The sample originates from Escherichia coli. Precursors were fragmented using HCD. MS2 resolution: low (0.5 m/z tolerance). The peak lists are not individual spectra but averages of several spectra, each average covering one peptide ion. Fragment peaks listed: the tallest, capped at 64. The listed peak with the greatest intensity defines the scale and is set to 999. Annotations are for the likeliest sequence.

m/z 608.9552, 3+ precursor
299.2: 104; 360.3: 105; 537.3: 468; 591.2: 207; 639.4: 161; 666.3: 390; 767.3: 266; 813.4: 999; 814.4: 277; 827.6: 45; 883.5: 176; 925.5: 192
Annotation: {"y4": 537.3, "b7-NH3": 639.4, "y5": 666.3, "b8-NH3": 767.3, "y6": 813.4, "y6+i": 814.4, "b9": 883.5, "y7-NH3": 925.5}
Top hit: N[Deamidated]GNNLAAQVEFETFNR - 0.55 or NGNN[Deamidated]LAAQVEFETFNR - 0.15 or NGN[Deamidated]NLAAQVEFETFNR - 0.15
Localization is not certain.
Organism: Escherichia coli